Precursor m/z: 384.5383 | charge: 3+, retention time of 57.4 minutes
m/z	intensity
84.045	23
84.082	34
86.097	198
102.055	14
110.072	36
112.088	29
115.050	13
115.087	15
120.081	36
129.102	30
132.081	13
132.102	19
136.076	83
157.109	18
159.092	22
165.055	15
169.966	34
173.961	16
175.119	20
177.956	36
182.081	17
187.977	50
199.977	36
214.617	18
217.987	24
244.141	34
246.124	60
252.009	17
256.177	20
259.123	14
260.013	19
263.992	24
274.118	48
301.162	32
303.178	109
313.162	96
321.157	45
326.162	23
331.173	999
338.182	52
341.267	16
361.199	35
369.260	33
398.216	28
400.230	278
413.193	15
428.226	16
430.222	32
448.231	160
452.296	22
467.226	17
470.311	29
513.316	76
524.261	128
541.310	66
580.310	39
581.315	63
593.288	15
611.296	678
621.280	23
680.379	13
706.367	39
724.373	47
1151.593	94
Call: RSSPLSWRY
How sure: confident
Also possible: n/a
PTMs: none
Monoisotopic mass: 1150.5883 Da
Bond coverage: 7 of 8
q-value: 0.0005
From protein: Neuron navigator 1 (NAV1, Q8NEY1)
Position in protein: 310-318
Measured neutral mass: 1150.593 Da
Order taken from the database: R1-S2
Ions assigned: 182.081 y1 +Y, 338.182 y2 +R, 524.261 y3 +W, 611.296 y4 +S, 724.373 y5 +L, 244.141 b2 +RS, 331.173 b3 +S, 428.226 b4 +P, 214.617 b4(2+), 541.310 b5 +L, 321.157 y2-NH3, 593.288 y4-H2O, 706.367 y5-H2O, 313.162 b3-H2O, 303.178 a3, 400.230 a4, 513.316 a5, 1151.593 prec, 246.124 internal SW-CO, 274.118 internal SW, 430.222 internal SWR, 86.097 imm(L/I), 112.088 imm(R-NH3), 136.076 imm(Y), 159.092 imm(W)
Further peaks fit a co-eluting peptide: RVLTVLREY/3 at m/z 383.57, with 256.177 b2, 369.260 b3, 467.226 y3, 470.311 b4, 580.310 y4

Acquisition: The sample was prepared from Homo sapiens. These are peptides measured without any protease digest. Which instrument? orbitrap.